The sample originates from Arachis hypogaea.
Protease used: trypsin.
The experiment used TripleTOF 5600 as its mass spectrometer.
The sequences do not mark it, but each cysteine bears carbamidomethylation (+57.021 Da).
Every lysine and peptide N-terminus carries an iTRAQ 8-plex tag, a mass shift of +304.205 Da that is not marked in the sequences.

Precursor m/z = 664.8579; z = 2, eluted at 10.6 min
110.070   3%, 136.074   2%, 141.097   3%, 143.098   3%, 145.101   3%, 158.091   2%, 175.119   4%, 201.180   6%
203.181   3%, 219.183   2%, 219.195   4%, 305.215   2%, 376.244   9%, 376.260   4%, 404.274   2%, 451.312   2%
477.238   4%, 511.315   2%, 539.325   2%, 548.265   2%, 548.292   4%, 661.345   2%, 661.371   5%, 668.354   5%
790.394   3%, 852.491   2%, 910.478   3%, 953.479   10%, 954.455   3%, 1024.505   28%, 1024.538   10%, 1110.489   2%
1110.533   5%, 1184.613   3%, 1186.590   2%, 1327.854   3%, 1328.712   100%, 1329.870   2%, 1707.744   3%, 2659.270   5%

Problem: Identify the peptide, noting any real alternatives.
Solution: {"AYEIASASGR": 0.99}

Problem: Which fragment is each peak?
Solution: imm(Y) 136.074; y1-17 158.091; y1 175.119; cleaved tag 305.215; b1 376.244; y5 477.238; a2 511.315; y7 661.371; b3 668.354; y8 790.394; b5 852.491; y9 953.479; precursor 1328.712

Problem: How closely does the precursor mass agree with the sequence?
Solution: Theory gives m/z 664.8592; the error is then -2.0 ppm.

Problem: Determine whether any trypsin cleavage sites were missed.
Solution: Missed sites: 0.

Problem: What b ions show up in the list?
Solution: b1, b3 and b5.

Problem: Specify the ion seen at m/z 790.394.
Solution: m/z 790.394 is assigned as y8, that is, the last 8 residues (EIASASGR), charge 1+.